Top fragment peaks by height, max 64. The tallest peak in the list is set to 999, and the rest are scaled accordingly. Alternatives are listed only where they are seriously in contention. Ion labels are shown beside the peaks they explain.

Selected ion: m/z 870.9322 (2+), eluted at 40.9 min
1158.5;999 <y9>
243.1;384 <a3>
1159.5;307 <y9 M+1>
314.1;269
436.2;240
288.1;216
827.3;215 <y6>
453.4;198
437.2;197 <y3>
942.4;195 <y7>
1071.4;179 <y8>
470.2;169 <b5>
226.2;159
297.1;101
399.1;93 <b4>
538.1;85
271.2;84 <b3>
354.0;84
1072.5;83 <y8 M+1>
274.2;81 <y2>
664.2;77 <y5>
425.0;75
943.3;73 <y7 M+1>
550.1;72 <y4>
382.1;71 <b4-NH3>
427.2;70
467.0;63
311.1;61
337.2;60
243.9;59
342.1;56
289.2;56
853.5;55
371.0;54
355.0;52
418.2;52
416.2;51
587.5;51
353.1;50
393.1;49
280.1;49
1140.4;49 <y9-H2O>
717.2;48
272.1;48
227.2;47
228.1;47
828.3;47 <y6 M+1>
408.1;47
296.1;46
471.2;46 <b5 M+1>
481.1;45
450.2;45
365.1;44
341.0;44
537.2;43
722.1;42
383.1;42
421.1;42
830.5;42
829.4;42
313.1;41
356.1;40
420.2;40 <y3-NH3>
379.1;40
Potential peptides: {"GVNQAISEDYNLYVR": 0.99}
PTMs: none; Molecular formula: C76H117N21O26; Calculated mass: 1739.8479 Da; Mass error: +1.1 ppm; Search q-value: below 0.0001; Measured neutral mass: 1739.850 Da

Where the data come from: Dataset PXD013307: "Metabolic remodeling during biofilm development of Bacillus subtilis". organism=Bacillus subtilis subsp. subtilis NCIB 3610 = ATCC 6051 = DSM 10. Experimental condition: strain: NCIB 3610; material: pellicle biofilm cells; time: 28 h. Enzyme: trypsin. For these spectra the fragmentation method was HCD. Fragments were measured at unit resolution, so match them within 0.5 m/z.